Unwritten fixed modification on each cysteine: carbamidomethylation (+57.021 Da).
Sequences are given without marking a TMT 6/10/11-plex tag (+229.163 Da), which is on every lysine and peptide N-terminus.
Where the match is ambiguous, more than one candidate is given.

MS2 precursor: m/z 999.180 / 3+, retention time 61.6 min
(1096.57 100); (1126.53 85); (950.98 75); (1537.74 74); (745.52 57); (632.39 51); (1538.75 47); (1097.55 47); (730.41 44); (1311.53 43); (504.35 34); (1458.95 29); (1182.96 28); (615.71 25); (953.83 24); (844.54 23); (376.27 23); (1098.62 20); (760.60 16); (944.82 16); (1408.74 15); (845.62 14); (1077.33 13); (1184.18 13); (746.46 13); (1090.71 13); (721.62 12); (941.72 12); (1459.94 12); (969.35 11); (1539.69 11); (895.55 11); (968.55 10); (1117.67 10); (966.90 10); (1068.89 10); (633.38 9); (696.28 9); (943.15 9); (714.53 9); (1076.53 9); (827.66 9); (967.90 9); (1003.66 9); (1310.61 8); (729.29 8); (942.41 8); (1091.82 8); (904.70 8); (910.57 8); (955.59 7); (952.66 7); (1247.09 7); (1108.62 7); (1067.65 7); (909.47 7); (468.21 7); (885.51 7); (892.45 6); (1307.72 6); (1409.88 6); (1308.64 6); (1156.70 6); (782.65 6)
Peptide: FSGM[+15.9949]GNEQPNTEPGDVVFVLQQK
Match confidence: 99%
Calculated mass: 2994.5163 Da
Intensity explained: 66%
Backbone bonds with an ion: 11 of 22
Neutral mass: 2994.518 Da
Stretches of unproven order: F1-E7, P9-N10, P13-V16, V17-F18
Fragment assignments:
376.27 → y1
504.35 → y2
632.39 → y3
633.38 → y3 isotope
730.41 → y11(2+)
745.52 → y4
746.46 → y4 isotope
760.60 → b12-H2O(2+)
827.66 → y5-NH3
844.54 → y5
845.62 → y5 isotope
941.72 → y15-H2O(2+)
950.98 → y15(2+)
953.83 → b16(2+)
968.55 → b7
1067.65 → b18-H2O(2+)
1076.53 → b18(2+)
1090.71 → y7
1091.82 → y7 isotope
1096.57 → b8
1097.55 → b8 isotope
1182.96 → b20(2+)
1307.72 → b10
1308.64 → b10 isotope
1310.61 → b22(2+) or y22(2+)
1408.74 → b11
1409.88 → b11 isotope
1458.95 → y11
1459.94 → y11 isotope
1537.74 → b12
1538.75 → b12 isotope

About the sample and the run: Species sampled: Pelagomonas calceolata. Experimental condition: strain: CCMP1756; material: cells; medium: Aquil synthetic seawater; mixed conditions: iron replete, deplete and resupply at high and low light, day and night, plus pooled reference; fraction: 9. Digestion: trypsin. Which instrument and fragmentation? LTQ Orbitrap Velos and CID. Fragment masses are of low resolution, good to about 0.5 m/z.